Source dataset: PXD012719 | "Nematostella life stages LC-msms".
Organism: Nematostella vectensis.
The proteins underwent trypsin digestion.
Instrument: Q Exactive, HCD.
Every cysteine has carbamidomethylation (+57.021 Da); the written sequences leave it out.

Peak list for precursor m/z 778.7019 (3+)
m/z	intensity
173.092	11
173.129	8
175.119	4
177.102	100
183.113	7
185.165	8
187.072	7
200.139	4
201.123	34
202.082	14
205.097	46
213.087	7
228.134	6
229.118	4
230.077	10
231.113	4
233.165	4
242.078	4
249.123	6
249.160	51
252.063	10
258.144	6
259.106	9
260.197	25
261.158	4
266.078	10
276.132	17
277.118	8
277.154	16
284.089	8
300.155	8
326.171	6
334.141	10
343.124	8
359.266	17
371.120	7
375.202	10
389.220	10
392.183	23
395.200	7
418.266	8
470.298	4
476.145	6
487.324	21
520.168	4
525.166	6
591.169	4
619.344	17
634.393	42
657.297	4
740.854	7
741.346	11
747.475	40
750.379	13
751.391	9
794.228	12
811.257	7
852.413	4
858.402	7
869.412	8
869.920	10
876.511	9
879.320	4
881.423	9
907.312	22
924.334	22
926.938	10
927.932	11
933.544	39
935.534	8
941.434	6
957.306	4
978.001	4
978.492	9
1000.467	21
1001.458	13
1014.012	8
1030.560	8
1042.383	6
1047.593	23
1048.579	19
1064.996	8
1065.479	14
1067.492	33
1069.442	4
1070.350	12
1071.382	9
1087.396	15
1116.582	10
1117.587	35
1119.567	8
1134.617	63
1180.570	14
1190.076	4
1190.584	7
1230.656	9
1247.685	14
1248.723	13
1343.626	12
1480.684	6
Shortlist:
#1 IYDMDNDGYISNGELFQVLK 99%
Modifications: none; Theoretical neutral mass: 2333.0886 Da; Precursor mass error: -2.0 ppm; Backbone bonds with an ion: 13 of 19; Protein's organism: Nematostella vectensis; Residues whose order the peaks leave open: I1-Y2, M4-G8, L19-K20
Assigned peaks: y2 +LK (260.197); y3 +V (359.266); y4 +Q (487.324); y5 +F (634.393); y6 +L (747.475); y7 +E (876.511); y8 +G (933.544); y9 +N (1047.593); y10 +S (1134.617); y11 +I (1247.685); b2 +IY (277.154); b3 +D (392.183); b8 (924.334); b9 +Y (1087.396); y4-NH3 (470.298); y9-NH3 (1030.560); y10-NH3 (1117.587); b8-NH3 (907.312); a2 (249.160); internal SNG (259.106); internal GEL (300.155); internal FQV (375.202); internal LFQ (389.220); internal DMDN (476.145); internal YDMD (525.166)